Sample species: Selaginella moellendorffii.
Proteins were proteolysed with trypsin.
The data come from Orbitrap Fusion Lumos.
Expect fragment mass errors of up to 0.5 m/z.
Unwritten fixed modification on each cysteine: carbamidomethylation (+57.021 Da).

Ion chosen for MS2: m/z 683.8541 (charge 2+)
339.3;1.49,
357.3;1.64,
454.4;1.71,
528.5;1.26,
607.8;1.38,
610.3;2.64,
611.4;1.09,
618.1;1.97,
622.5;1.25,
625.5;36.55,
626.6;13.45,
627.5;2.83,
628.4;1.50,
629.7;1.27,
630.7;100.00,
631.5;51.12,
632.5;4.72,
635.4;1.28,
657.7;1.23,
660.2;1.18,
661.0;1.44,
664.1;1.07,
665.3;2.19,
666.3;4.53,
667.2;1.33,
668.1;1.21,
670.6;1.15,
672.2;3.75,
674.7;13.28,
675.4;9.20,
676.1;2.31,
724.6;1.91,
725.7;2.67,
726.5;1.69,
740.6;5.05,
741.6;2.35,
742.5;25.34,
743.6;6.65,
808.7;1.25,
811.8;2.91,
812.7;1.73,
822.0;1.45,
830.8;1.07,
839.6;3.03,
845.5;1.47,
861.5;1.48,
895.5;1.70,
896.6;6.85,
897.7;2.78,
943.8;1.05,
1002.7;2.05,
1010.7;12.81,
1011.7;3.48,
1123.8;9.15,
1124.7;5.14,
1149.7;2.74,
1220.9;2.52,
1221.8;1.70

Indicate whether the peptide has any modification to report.
None to report.

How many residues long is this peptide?
A total of 12 residues.

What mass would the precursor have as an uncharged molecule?
1365.694 Da, which is the difference m/z − 1.00728 multiplied by 2.

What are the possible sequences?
{"DKLNGVDPYFAK": 0.99}

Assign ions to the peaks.
y5: 625.5
b7: 742.5
y5 13C: 626.6
parent-H2O^2+: 674.7
y9: 1010.7
y10: 1123.8
y8: 896.6
b7 13C: 743.6
y10 13C: 1124.7
y6: 740.6
y9 13C: 1011.7
b6: 627.5
y8 13C: 897.7
b10: 1149.7
b11: 1220.9
y6 13C: 741.6
b9: 1002.7
b11 13C: 1221.8
b6 13C: 628.4